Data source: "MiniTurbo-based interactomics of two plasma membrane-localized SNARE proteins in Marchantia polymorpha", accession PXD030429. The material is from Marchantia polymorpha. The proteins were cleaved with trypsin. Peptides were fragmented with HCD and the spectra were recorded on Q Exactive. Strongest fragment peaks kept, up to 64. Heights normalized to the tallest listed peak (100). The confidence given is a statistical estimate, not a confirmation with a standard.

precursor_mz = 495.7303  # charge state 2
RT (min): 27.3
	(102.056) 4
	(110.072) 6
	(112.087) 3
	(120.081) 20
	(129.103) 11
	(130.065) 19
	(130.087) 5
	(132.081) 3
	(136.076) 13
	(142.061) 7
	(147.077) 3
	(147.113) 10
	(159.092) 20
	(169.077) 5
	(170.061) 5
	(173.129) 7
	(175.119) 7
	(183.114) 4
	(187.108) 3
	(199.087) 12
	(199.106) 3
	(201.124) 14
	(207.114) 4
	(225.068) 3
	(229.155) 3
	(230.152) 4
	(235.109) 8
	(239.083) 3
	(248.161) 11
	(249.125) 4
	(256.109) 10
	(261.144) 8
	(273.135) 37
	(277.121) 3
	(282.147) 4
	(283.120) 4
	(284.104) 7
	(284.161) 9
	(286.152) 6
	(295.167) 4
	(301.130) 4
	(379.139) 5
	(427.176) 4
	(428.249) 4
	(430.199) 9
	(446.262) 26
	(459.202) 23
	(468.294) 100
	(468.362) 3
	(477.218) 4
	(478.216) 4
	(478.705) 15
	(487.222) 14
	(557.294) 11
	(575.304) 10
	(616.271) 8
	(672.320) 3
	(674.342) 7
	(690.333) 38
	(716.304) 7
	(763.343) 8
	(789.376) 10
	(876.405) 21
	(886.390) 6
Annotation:
102.056: imm(E)
129.103: y(1)-H2O
130.087: y(1)-NH3
147.113: y(1)
159.092: imm(W)
230.152: y(2)-H2O
248.161: y(2)
273.135: a(2)
283.120: b(2)-H2O
284.104: b(2)-NH3
301.130: b(2)
428.249: y(4)-H2O
430.199: y(7)-NH3 2+
446.262: y(4)
487.222: precursor-NH3 2+
557.294: y(5)-H2O
575.304: y(5)
672.320: y(6)-H2O
690.333: y(6)
876.405: y(7)
Candidates, best first:
1) NWDEPTTK [99%]
Modifications: none
Explained intensity: 38%
Bonds covered: 6 of 7
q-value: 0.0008
Protein: Fructose-1,6-bisphosphatase, cytosolic (AXG93_4491s1030, A0A176WS00)
Position in protein: 221-228
Neutral mass: 989.446 Da